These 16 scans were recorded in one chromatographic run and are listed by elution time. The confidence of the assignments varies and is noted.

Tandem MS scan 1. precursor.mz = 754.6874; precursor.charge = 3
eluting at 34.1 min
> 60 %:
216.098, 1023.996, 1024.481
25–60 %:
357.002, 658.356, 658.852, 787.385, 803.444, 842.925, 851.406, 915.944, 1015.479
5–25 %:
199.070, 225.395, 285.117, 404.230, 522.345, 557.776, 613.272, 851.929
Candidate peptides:
1. SQSEEQEEPAKTDQAVSKDR: good, 90%
PTMs: none; Molecular formula: C90H148N28O40; Calculated mass: 2261.0408 Da; Matched intensity: 59%; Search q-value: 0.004; Precursor neutral mass: 2261.040 Da
Peak labels:
803.444	y7+
658.356	y12++
787.385	y14++
915.944	y16++
1023.996	y18++
216.098	b2+
842.925	y15-NH3++
1015.479	y18-NH3++
199.070	b2-NH3+
285.117	b3-H2O+
613.272	b11-H2O++

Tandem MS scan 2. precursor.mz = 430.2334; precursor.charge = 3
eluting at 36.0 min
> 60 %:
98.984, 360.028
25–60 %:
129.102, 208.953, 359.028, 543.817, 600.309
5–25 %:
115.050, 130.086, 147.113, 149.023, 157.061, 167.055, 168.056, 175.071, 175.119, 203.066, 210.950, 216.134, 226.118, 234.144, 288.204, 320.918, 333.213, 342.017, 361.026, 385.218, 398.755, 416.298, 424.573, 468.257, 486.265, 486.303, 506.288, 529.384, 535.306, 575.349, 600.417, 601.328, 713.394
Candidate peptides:
1. SDDNEKALKIR: firm, 99%
PTMs: none; Molecular formula: C53H93N17O20; Calculated mass: 1287.6783 Da; Matched intensity: 20%; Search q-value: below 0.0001; Precursor neutral mass: 1287.678 Da
Peak labels:
175.119	y1+
288.204	y2+
416.298	y3+
529.384	y4+
600.417	y5+
486.303	y8++
543.817	y9++
601.328	y10++
203.066	b2+
535.306	y9-NH3++
175.071	a2+
Another precursor seems to contribute: RIDTNLNKVSK [z=3] - y1+ 147.113, y2+ 234.144, y3+ 333.213, b3+ 385.218, b4+ 486.265, y5+ 575.349, b5+ 600.309, b6+ 713.394

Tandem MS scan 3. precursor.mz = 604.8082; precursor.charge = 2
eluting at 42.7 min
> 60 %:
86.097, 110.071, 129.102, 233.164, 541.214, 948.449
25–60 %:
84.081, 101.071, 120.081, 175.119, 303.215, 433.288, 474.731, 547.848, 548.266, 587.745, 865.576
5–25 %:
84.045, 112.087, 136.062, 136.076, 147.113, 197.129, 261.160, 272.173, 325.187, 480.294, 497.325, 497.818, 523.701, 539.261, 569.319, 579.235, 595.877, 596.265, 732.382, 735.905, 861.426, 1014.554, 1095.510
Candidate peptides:
1. LFSEYHEKR: firm, 99%
PTMs: none; Molecular formula: C55H81N15O16; Calculated mass: 1207.5986 Da; Matched intensity: 55%; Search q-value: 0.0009; Precursor neutral mass: 1207.602 Da
Peak labels:
175.119	y1+
303.215	y2+
569.319	y4+
732.382	y5+
861.426	y6+
948.449	y7+
474.731	y7++
1095.510	y8+
548.266	y8++
261.160	b2+
539.261	y8-H2O++
233.164	a2+
84.045	immonium E-H2O
84.081	immonium K-NH3
86.097	immonium L/I
110.071	immonium H
112.087	immonium R-NH3
120.081	immonium F
136.076	immonium Y

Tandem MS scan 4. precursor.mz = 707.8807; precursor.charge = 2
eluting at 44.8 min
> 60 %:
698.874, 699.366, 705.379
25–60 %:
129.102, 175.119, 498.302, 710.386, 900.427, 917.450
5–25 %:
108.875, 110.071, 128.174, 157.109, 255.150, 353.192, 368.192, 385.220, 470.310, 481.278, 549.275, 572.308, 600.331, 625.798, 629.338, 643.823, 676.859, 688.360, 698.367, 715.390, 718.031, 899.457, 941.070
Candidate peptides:
1. KANAIPDGPRGYR: good, 90%
PTMs: none; Molecular formula: C61H99N21O18; Calculated mass: 1413.7477 Da; Matched intensity: 77%; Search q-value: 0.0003; Precursor neutral mass: 1413.747 Da
Peak labels:
175.119	y1+
705.379	y6+
353.192	y6++
917.450	y8+
643.823	y12++
385.220	b4+
498.302	b5+
710.386	b7+
157.109	y1-H2O+
688.360	y6-NH3+
899.457	y8-H2O+
900.427	y8-NH3+
368.192	b4-NH3+
481.278	b5-NH3+
470.310	a5+
698.874	parent-H2O++
699.366	parent-NH3++

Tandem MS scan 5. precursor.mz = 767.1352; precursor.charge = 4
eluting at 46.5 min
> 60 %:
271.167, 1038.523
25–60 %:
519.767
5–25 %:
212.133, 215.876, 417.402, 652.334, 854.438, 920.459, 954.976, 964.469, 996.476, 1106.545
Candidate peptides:
1. LQSGEVTKEERQPASAQSTPSTTPHSSPK: tentative, 60%
Precursor neutral mass: 3064.512 Da
Peak labels:
652.334	y6+
854.438	y8+
1038.523	y10+
519.767	y10++
920.459	b17++
1106.545	b21++
954.976	b18-H2O++

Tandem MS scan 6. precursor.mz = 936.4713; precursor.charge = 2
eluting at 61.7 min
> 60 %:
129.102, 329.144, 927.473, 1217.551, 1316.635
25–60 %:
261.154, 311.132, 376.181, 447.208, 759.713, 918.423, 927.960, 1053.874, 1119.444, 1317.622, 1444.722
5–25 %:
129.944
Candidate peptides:
1. EAQVKVAEVEGEQVDNK: good, 90%
PTMs: none; Molecular formula: C78H130N22O31; Calculated mass: 1870.9272 Da; Matched intensity: 66%; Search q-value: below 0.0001; Precursor neutral mass: 1870.928 Da
Peak labels:
261.154	y2+
376.181	y3+
1217.551	y11+
1316.635	y12+
1444.722	y13+
329.144	b3+
129.102	y1-H2O+
311.132	b3-H2O+
927.960	parent-NH3++

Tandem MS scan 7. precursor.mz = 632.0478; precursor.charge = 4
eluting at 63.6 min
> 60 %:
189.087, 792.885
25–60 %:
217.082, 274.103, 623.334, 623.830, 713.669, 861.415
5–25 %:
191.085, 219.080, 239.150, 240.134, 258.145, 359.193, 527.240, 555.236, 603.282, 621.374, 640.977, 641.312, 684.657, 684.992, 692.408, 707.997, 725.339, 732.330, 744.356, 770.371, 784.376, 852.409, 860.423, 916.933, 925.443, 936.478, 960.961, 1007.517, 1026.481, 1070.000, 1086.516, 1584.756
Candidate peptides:
1. SEGLSMAQHPGLSSGPEKERQNEG: firm, 99%
PTMs: none; Molecular formula: C102H165N33O40S; Calculated mass: 2524.1612 Da; Matched intensity: 74%; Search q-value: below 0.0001; Precursor neutral mass: 2524.162 Da
Peak labels:
603.282	y5+
732.330	y6+
860.423	y7+
1086.516	y9+
744.356	y14++
1584.756	y15+
792.885	y15++
861.415	y16++
925.443	y17++
960.961	y18++
640.977	y18+++
1026.481	y19++
684.657	y19+++
1070.000	y20++
713.669	y20+++
770.371	y22+++
217.082	b2+
274.103	b3+
784.376	y15-NH3++
852.409	y16-H2O++
916.933	y17-NH3++
189.087	a2+
191.085	internal-SM-CO
219.080	internal-SM
240.134	internal-EK-H2O
258.145	internal-EK
641.312	y18+++ M+1
684.992	y19+++ M+1
Another precursor seems to contribute: QKADEAYLIGR [z=2] - y5+ 621.374, y6+ 692.408, y8+ 936.478, y9+ 1007.517

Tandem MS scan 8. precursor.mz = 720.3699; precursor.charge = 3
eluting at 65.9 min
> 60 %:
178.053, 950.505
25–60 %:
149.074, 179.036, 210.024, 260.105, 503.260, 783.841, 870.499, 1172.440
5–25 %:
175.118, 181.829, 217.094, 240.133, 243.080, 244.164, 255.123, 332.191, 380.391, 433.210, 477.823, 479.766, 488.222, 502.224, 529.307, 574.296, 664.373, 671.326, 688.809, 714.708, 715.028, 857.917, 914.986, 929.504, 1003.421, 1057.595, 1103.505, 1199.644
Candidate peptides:
1. MQASYREHVKEVQQLQGK: good, 90%
PTMs: none; Molecular formula: C92H151N29O29S; Calculated mass: 2158.0953 Da; Matched intensity: 30%; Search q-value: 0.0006; Precursor neutral mass: 2158.088 Da
Peak labels:
332.191	y3+
929.504	y8+
1057.595	y9+
529.307	y9++
914.986	y15++
950.505	y16++
260.105	b2+
502.224	b8++
857.917	b14++
243.080	b2-NH3+
671.326	b11-H2O++

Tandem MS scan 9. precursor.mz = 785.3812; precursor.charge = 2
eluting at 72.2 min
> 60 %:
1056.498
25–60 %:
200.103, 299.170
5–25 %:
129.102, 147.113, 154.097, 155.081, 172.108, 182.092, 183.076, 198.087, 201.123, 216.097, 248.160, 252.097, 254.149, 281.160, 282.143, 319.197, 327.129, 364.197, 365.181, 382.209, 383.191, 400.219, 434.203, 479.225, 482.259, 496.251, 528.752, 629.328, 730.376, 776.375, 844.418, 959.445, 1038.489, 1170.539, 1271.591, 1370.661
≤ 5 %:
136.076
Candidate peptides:
1. QATGRFEEDFIEK: fair, 75%
Precursor neutral mass: 1568.748 Da
Peak labels:
147.113	y1+
1056.498	y8+
528.752	y8++
1370.661	y11+
200.103	b2+
129.102	y1-H2O+
1038.489	y8-H2O+
182.092	b2-H2O+
183.076	b2-NH3+
172.108	a2+
776.375	parent-H2O++

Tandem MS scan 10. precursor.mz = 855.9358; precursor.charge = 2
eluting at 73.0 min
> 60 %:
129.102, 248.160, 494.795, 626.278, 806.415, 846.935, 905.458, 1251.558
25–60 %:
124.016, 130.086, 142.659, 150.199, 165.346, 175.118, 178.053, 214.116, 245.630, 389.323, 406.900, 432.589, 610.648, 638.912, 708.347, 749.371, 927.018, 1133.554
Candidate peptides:
1. VNLNHEVSNEDVLTK: good, 90%
PTMs: none; Molecular formula: C72H119N21O27; Calculated mass: 1709.8584 Da; Matched intensity: 53%; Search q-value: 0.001; Precursor neutral mass: 1709.857 Da
Peak labels:
248.160	y2+
905.458	y8+
1133.554	y10+
749.371	y13++
214.116	b2+
806.415	b7+
1251.558	b11+
626.278	b11++
129.102	y1-H2O+
130.086	y1-NH3+
846.935	parent-H2O++

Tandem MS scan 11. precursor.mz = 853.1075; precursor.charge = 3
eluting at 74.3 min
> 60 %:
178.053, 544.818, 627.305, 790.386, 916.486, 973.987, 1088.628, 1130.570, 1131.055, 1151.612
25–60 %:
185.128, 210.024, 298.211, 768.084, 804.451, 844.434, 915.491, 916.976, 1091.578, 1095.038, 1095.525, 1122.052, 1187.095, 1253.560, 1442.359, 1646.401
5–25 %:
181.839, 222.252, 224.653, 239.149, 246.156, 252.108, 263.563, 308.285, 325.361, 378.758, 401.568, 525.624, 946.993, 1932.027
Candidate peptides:
1. ALLANQDSGEVQQDPKYQGLRAR: good, 90%
PTMs: none; Molecular formula: C108H177N35O37; Calculated mass: 2556.3045 Da; Matched intensity: 39%; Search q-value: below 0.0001; Precursor neutral mass: 2556.301 Da
Peak labels:
246.156	y2+
1088.628	y9+
544.818	y9++
844.434	y14++
916.486	y16++
973.987	y17++
1095.038	y19++
1130.570	y20++
1187.095	y21++
185.128	b2+
298.211	b3+
1122.052	y20-NH3++

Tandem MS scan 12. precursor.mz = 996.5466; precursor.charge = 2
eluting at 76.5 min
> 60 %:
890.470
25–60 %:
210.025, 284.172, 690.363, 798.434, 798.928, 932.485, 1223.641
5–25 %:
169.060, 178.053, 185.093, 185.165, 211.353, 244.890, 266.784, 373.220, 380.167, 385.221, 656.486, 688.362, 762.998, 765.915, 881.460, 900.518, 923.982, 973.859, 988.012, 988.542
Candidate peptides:
1. VIPSPFKHADIVTTTTHK: good, 90%
PTMs: none; Molecular formula: C91H146N24O26; Calculated mass: 1991.0840 Da; Matched intensity: 49%; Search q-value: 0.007; Precursor neutral mass: 1991.079 Da
Peak labels:
284.172	y2+
385.221	y3+
688.362	y6+
900.518	y8+
1223.641	y11+
798.434	y14++
890.470	y16++
185.165	a2+
185.093	internal-PS
798.928	y14++ M+1

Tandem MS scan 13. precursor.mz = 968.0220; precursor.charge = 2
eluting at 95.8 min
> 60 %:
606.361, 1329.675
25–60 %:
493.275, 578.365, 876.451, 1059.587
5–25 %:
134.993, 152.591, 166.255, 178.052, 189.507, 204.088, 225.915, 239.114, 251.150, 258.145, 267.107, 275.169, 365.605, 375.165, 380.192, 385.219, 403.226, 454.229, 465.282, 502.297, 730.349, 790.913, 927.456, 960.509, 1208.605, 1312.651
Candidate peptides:
1. LLEHLPQEVPYNVQQK: good, 90%
PTMs: none; Molecular formula: C88H139N23O26; Calculated mass: 1934.0262 Da; Matched intensity: 84%; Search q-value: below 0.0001; Precursor neutral mass: 1934.029 Da
Peak labels:
275.169	y2+
403.226	y3+
502.297	y4+
876.451	y7+
1329.675	y11+
493.275	b4+
606.361	b5+
960.509	b8+
1059.587	b9+
258.145	y2-NH3+
385.219	y3-H2O+
1312.651	y11-NH3+
465.282	a4+
578.365	a5+
239.114	internal-EH-CO
251.150	internal-HL
267.107	internal-EH
375.165	internal-PYN
380.192	internal-LEH
454.229	internal-PQEV
730.349	internal-PYNVQQ

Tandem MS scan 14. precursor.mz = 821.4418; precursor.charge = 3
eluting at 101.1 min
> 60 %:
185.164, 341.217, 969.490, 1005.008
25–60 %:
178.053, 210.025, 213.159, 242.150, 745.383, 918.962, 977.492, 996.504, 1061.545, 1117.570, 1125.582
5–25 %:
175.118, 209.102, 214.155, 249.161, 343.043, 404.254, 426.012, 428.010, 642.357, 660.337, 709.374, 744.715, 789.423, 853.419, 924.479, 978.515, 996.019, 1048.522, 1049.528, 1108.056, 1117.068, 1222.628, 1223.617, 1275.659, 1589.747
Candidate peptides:
1. VIQIATSSSTAKNLMQFHTVGTK: good, 90%
PTMs: none; Molecular formula: C107H180N30O34S; Calculated mass: 2461.2999 Da; Matched intensity: 60%; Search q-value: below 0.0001; Precursor neutral mass: 2461.304 Da
Peak labels:
404.254	y4+
642.357	y6+
789.423	y7+
1048.522	y9+
1275.659	y11+
918.962	y17++
969.490	y18++
1005.008	y19++
1061.545	y20++
1125.582	y21++
213.159	b2+
341.217	b3+
996.504	y19-NH3++
1117.068	y21-NH3++
185.164	a2+
214.155	internal-IQ-CO
242.150	internal-IQ
1117.570	y21-NH3++ M+1

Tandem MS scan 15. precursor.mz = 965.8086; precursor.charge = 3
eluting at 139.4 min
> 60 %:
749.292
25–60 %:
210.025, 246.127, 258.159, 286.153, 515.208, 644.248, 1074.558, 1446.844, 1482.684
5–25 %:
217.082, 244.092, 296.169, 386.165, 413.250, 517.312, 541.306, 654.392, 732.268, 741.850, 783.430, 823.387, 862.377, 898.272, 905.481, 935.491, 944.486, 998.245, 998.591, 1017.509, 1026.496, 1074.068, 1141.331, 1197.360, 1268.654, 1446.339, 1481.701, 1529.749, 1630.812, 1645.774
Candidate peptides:
1. NKAVQLENELENFTKQFLPSSNEES: good, 90%
PTMs: none; Molecular formula: C125H195N33O46; Calculated mass: 2894.3934 Da; Matched intensity: 45%; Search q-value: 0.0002; Precursor neutral mass: 2894.404 Da
Peak labels:
749.292	y7+
862.377	y8+
413.250	b4+
541.306	b5+
654.392	b6+
783.430	b7+
1268.654	b11+
1529.749	b13+
1630.812	b14+
1017.509	b17++
1074.068	b18++
217.082	y2-H2O+
732.268	y7-NH3+
296.169	b3-H2O+
386.165	internal-PSSN
515.208	internal-PSSNE
517.312	internal-KQFL
644.248	internal-PSSNEE

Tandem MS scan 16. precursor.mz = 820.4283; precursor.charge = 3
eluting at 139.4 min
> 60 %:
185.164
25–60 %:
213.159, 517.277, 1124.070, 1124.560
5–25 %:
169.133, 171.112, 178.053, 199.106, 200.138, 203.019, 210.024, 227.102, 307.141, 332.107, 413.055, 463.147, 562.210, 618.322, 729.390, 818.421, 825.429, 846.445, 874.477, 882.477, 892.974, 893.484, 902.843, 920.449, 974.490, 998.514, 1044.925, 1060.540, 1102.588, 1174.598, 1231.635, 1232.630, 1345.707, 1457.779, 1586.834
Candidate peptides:
1. LVSDEMVVELIEKNLETPLC(cam)K: good, 90%
PTMs: carbamidomethylation on C20; Molecular formula: C107H183N25O36S2; Calculated mass: 2458.2699 Da; Matched intensity: 53%; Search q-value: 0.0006; Precursor neutral mass: 2458.263 Da
Peak labels:
307.141	y2+
517.277	y4+
618.322	y5+
974.490	y8+
1102.588	y9+
1231.635	y10+
1457.779	y12+
729.390	y12++
1586.834	y13+
1124.070	y19++
213.159	b2+
185.164	a2+
171.112	internal-TP-CO
199.106	internal-TP
332.107	internal-SDE
463.147	internal-SDEM
1232.630	y10+ M+1

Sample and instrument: Organisms in this study: Homo sapiens and Mus musculus. Protein cleavage by trypsin. Tandem mass spectra were obtained on Q Exactive.